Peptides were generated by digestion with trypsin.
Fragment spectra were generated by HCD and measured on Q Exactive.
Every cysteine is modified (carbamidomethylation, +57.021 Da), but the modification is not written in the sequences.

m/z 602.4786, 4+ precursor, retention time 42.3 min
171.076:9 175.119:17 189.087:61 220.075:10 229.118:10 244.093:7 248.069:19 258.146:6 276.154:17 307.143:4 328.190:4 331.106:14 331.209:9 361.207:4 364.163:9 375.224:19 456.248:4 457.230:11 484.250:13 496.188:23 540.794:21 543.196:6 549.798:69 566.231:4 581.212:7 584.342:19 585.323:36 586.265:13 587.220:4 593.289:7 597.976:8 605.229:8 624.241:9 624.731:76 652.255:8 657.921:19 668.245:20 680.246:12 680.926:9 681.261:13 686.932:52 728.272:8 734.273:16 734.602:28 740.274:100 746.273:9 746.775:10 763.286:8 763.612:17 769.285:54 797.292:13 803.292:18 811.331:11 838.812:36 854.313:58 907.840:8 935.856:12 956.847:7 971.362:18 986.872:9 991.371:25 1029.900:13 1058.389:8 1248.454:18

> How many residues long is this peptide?
22 amino acid residues.

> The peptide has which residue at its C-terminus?
Lysine, K.

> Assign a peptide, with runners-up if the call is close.
TSCSTGHANNEPCHGEGSCGCK 99%

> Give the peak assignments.
y2 307.14, y3 364.16, y6 668.25, y7 797.29, y8 854.31, y9 991.37, y9²⁺ 496.19, y11 1248.45, y11²⁺ 624.73, y13²⁺ 746.27, y14²⁺ 803.29, y15²⁺ 838.81, y16³⁺ 605.23, y17²⁺ 935.86, y17³⁺ 624.24, y18³⁺ 657.92, y19²⁺ 1029.90, y19³⁺ 686.93, y20³⁺ 740.27, y21³⁺ 769.29, b2 189.09, y12-H2O²⁺ 680.25, b2-H2O 171.08, b3-H2O 331.11, parent-H2O⁴⁺ 597.98, internal-SC-CO 220.08, internal-NE 244.09, internal-SC 248.07, internal-PCHGE 581.21, y13²⁺ M+1 746.78

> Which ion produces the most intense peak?
m/z 740.274 is due to y20³⁺, that is, the last 20 residues (CSTGHANNEPCHGEGSCGCK), charge 3+.

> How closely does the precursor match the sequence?
Theory gives m/z 602.4783; the error is then +0.5 ppm.

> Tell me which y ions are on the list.
y2, y3, y6, y7, y8, y9, y11, y13, y14, y15, y16, y17, y18, y19, y20 and y21.